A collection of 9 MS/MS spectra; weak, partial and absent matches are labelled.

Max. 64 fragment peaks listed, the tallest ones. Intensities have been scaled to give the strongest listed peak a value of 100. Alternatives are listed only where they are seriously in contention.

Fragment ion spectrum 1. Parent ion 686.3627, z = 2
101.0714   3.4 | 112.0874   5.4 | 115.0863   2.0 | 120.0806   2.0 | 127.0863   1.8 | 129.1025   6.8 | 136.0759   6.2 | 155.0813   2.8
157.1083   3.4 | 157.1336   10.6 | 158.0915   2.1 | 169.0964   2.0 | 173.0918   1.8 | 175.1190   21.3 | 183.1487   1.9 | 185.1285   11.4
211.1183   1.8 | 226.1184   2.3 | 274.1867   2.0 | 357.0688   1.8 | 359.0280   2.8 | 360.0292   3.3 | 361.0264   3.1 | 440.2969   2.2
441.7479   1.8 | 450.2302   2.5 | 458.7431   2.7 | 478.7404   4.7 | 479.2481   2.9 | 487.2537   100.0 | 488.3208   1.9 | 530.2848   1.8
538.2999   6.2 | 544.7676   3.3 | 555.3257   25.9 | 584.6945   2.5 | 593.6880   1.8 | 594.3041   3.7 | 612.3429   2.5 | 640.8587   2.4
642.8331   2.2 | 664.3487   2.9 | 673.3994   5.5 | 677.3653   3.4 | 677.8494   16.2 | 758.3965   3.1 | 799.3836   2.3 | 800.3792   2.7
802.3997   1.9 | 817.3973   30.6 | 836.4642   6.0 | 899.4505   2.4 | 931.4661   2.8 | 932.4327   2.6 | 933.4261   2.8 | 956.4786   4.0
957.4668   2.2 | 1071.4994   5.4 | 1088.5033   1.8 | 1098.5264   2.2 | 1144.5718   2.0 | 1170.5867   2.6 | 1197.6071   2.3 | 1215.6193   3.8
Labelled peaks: no ion series assigned
Proposed sequence: not identified

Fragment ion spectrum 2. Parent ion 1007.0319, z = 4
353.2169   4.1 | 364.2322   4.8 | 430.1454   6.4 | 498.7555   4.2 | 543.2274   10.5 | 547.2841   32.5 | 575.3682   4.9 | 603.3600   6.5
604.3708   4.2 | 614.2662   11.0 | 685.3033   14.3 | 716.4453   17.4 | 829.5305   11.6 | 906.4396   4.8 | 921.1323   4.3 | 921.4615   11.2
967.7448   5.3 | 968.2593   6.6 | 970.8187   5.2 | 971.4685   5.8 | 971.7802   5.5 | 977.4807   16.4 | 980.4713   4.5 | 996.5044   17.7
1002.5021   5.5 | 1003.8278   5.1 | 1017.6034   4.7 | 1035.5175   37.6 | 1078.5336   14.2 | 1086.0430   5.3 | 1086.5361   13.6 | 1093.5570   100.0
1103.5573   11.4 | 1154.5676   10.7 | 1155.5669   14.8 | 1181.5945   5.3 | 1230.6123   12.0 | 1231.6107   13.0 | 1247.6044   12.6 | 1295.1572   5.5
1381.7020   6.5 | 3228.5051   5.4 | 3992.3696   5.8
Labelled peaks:
353.2169	b_4
364.2322	internal LHL
498.7555	y_8++
547.2841	y_9++
575.3682	a_6
603.3600	b_6
716.4453	b_7
829.5305	b_8
921.1323	y_24+++
921.4615	y_24+++ isotope
996.5044	y_8
1002.5021	y_26+++
1017.6034	b_10
1035.5175	y_18++
1086.0430	y_19++
1086.5361	y_19++ isotope
1093.5570	y_9
1154.5676	y_20++
1230.6123	y_10
1231.6107	y_10 isotope
1247.6044	y_21++
Proposed sequence: GVPVLHLISTPFPAVWHTPADTEVNLHPPTVHNLC[+57.0215]R as its M+3 isotope
Confidence in the match: 90%
Calculated monoisotopic mass: 4021.0785 Da; Share of listed intensity explained: 66%; From protein: Glutaminyl-peptide cyclotransferase-like protein (QPCTL, Q9NXS2); Species: Homo sapiens; Order not shown by the fragments: G1-V4, L5-H6, S9-T10, P11-F12, P13-V15, P19-L26, P29-R36

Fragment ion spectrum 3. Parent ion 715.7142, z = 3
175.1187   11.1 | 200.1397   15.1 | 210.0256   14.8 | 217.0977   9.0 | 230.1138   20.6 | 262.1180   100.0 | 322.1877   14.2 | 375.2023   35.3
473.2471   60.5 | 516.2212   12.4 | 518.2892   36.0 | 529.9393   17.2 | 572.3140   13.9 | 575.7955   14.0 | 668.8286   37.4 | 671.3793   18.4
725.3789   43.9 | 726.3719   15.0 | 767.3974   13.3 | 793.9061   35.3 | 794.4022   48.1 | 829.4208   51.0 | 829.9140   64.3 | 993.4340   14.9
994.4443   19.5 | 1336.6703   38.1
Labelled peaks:
175.1187	y_1
262.1180	b_2
322.1877	internal LAH
375.2023	b_3
473.2471	y_4
518.2892	y_9++
572.3140	y_5
575.7955	y_10++
668.8286	y_12++
671.3793	y_6
725.3789	y_13++
793.9061	y_14++
794.4022	y_14++ isotope
829.4208	y_15++
1336.6703	y_12
Proposed sequence: FNLLAHLADDLGH[+57.0215]VVPNSR
Confidence in the match: 70%

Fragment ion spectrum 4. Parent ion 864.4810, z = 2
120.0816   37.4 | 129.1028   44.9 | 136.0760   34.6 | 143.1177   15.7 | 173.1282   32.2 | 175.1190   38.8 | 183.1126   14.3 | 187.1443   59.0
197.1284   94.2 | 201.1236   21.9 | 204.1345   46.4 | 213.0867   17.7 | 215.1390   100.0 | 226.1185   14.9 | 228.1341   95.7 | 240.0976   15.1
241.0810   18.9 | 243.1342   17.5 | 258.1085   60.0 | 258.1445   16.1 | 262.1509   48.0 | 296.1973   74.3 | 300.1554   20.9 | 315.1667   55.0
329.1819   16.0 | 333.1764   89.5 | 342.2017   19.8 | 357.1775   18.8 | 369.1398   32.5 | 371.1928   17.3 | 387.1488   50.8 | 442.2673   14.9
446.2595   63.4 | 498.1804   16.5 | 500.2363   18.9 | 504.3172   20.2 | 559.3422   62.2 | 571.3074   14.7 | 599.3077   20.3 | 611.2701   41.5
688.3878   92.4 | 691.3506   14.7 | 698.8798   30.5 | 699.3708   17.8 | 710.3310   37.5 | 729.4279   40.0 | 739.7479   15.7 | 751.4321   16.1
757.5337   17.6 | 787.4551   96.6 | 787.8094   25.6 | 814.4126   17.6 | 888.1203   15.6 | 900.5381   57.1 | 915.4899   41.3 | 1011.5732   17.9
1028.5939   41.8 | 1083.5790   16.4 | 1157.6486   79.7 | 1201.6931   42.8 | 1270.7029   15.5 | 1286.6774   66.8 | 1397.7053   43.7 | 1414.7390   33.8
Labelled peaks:
129.1028	y_1-H2O
173.1282	internal TV-CO
183.1126	internal TV-H2O
187.1443	a_2
197.1284	b_2-H2O
201.1236	internal TV
215.1390	b_2
228.1341	internal VQ
240.0976	internal QE-H2O
243.1342	internal EL
258.1085	internal QE
296.1973	b_3-H2O
300.1554	internal IE[+57.0215]
315.1667	y_2-H2O
329.1819	internal TVQ
333.1764	y_2
342.2017	internal IVE
357.1775	internal VQE
369.1398	internal QEE-H2O
371.1928	internal EQI
387.1488	internal QEE
442.2673	b_4
446.2595	y_3
500.2363	internal EEQI
559.3422	y_4
571.3074	b_5
688.3878	y_5
787.4551	y_6
900.5381	y_7
1011.5732	y_8-NH3
1028.5939	y_8
1157.6486	y_9
1286.6774	y_10
1397.7053	y_11-NH3
1414.7390	y_11
Proposed sequence: LTVQEEQIVELIE[+57.0215]K
Confidence in the match: 45%
Next best: LTVQEEQIVELIEK[+57.0215] (30%)

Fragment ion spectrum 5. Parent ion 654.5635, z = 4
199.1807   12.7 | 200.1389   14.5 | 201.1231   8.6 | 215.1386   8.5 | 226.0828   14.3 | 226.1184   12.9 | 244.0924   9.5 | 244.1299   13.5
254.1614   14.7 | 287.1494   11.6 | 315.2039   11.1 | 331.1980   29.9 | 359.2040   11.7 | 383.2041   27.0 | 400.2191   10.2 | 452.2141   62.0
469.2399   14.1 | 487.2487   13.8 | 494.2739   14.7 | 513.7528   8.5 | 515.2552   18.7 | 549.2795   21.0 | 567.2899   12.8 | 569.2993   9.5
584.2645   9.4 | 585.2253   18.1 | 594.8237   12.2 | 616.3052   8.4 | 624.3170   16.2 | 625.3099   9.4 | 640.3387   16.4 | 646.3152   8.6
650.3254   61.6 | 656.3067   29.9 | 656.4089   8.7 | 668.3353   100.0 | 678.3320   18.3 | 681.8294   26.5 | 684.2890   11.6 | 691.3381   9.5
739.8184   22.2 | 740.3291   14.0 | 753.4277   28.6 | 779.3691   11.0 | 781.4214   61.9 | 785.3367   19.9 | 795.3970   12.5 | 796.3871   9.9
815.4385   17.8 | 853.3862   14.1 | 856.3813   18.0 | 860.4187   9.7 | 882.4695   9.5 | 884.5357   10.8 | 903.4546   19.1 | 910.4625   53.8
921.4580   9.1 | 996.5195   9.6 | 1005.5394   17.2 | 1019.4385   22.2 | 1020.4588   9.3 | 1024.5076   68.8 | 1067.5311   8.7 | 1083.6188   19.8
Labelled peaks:
201.1231	internal TV
215.1386	internal TL
226.0828	internal EN-H2O
244.0924	internal EN
244.1299	y_5-H3PO4++
254.1614	b_2
331.1980	y_3
383.2041	b_3
400.2191	y_4-H3PO4
487.2487	y_5-H3PO4
549.2795	b_5-H2O
567.2899	b_5
569.2993	b_10++
585.2253	y_5
640.3387	a_6
650.3254	b_6-H2O
668.3353	b_6
684.2890	y_6
739.8184	y_13++
753.4277	a_7
781.4214	b_7
785.3367	y_7
853.3862	y_15++
856.3813	y_8
882.4695	a_8
910.4625	b_8
921.4580	y_9-H3PO4
1019.4385	y_9
1024.5076	b_9
Proposed sequence: RPEPSTLENITDDKYATVSS[+79.9663]PSK
Confidence in the match: 85%
Next best: RPEPSTLENITDDKYATVS[+79.9663]SPSK (10%)
Calculated monoisotopic mass: 2614.2164 Da; Share of listed intensity explained: 58%; From protein: OTU domain-containing protein 4 (OTUD4, Q01804); Species: Homo sapiens; Order not shown by the fragments: R1-P2, P4-S5, T11-K14, S19-S20, P21-K23

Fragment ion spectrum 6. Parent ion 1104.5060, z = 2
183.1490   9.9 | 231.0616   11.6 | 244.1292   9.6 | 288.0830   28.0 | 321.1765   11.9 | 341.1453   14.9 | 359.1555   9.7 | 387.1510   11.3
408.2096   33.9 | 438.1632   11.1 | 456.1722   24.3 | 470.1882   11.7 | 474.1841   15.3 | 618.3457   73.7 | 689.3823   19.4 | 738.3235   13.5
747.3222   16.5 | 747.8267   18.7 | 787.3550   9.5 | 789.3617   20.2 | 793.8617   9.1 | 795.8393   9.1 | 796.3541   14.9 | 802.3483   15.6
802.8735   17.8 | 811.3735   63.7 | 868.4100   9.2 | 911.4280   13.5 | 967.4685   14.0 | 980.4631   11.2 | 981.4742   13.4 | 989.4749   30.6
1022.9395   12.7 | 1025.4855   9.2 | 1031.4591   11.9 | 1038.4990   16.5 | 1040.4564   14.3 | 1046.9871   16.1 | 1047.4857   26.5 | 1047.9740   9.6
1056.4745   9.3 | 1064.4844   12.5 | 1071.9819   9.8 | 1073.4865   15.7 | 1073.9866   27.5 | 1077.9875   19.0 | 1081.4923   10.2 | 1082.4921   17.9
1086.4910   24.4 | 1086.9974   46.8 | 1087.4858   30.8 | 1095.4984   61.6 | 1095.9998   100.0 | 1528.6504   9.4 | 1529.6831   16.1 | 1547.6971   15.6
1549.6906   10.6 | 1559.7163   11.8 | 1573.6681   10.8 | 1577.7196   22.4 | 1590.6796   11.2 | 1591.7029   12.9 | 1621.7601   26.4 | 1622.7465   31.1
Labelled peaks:
231.0616	b_2
244.1292	internal GVS
288.0830	b_3
321.1765	y_3
359.1555	a_4
387.1510	b_4
408.2096	y_4
456.1722	b_5-H2O
474.1841	b_5
618.3457	y_6
689.3823	y_7
811.3735	y_15++
911.4280	y_17++
980.4631	y_19-H2O++
989.4749	y_19++
1046.9871	y_20++
1047.4857	y_20++ isotope
1095.4984	p-H2O++
1095.9998	p-NH3++
1590.6796	b_15
1621.7601	y_15
Proposed sequence: DDGVSIPGEYTSFLAPISSSK with a calcium ion in place of two protons (+37.947 Da) (unlocalised)
Confidence in the match: 90%
From protein: Protein arginine N-methyltransferase 5 (PRMT5, O14744); Species: Homo sapiens

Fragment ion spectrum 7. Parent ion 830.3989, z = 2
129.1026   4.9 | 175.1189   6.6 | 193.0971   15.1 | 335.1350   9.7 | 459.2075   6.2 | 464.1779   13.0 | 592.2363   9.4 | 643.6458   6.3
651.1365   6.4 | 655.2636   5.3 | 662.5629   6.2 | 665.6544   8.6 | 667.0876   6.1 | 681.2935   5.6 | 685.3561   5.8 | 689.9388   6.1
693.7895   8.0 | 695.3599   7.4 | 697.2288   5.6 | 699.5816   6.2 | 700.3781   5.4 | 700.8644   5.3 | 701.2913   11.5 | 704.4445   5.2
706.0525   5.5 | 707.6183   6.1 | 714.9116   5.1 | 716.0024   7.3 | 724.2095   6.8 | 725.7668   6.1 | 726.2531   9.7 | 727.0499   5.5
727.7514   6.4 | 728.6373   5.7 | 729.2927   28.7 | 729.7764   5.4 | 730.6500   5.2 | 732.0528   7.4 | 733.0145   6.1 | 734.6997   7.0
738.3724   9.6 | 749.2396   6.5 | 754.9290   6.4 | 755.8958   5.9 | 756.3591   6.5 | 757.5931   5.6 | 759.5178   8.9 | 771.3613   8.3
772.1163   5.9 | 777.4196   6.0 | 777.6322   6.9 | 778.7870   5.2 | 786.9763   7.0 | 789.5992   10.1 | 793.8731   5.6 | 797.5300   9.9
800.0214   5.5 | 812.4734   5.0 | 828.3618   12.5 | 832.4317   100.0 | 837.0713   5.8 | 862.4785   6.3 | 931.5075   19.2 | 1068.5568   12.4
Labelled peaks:
175.1189	y_1
193.0971	a_1
335.1350	b_2
464.1779	b_3
592.2363	b_4
729.2927	b_5
828.3618	b_6
832.4317	y_8
931.5075	y_9
1068.5568	y_10
Proposed sequence: [+57.0215]-YNEQHVPGSPFTAR
Confidence in the match: 40%

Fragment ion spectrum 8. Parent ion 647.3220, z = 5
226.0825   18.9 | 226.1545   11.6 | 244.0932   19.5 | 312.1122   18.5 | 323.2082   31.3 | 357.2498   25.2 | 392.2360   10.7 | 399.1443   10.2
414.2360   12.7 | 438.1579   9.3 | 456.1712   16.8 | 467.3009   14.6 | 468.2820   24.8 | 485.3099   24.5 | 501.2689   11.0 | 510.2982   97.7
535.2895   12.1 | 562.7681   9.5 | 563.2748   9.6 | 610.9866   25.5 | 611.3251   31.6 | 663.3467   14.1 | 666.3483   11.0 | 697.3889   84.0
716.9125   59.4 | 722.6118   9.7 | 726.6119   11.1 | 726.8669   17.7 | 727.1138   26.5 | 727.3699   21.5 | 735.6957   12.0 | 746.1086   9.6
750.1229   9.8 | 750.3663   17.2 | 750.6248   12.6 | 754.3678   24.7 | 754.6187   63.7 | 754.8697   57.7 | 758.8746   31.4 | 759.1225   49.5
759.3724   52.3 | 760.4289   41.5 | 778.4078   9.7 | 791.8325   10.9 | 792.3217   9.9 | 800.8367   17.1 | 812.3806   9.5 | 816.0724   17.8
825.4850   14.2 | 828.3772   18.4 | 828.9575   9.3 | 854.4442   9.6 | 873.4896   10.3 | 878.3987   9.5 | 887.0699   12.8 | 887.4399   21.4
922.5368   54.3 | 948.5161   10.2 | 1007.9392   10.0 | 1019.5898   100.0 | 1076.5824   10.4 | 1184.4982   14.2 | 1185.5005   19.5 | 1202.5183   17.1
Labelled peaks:
323.2082	internal KPP
357.2498	y_3
414.2360	internal PTSK
467.3009	y_4-H2O
468.2820	y_4-NH3
485.3099	y_4
510.2982	y_9++
535.2895	internal PPKPD
663.3467	internal PPKPDQ
697.3889	y_6
716.9125	y_13++
760.4289	y_14++
816.0724	y_21+++
825.4850	y_7
828.9575	y_15++
922.5368	y_8
1019.5898	y_9
Proposed sequence: SLENETLNKEED[+14.0157]C[+57.0215]HSPTSKPPKPDQPLK
Confidence in the match: 10%
Next best: SLE[+14.0157]NETLNKEEDC[+57.0215]HSPTSKPPKPDQPLK (5%); SLENETLNKEE[+14.0157]DC[+57.0215]HSPTSKPPKPDQPLK (5%); SLENE[+14.0157]TLNKEEDC[+57.0215]HSPTSKPPKPDQPLK (5%)

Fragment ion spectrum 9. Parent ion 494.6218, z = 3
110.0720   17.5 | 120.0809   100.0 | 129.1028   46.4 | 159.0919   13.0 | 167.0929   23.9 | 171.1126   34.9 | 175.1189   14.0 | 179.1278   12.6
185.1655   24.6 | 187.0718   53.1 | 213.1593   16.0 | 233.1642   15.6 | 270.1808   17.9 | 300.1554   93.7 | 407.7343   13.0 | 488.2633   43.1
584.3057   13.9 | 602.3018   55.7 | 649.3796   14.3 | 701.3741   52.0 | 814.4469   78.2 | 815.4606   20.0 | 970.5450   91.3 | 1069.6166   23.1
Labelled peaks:
110.0720	imm H
120.0809	imm F
129.1028	y_1-H2O
171.1126	b_2
185.1655	internal LV-CO
187.0718	internal GE
213.1593	internal LV
270.1808	internal LVG
300.1554	b_3
407.7343	y_6++
488.2633	y_3
602.3018	y_4
701.3741	y_5
814.4469	y_6
970.5450	y_8
1069.6166	y_9
Proposed sequence: IGELVGVLVNH[+57.0215]FK
Confidence in the match: 70%

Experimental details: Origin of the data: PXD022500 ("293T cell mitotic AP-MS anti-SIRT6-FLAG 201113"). The sample material stems from Homo sapiens. Enzyme used for proteolysis: trypsin. Which instrument and fragmentation? Q Exactive HF and HCD.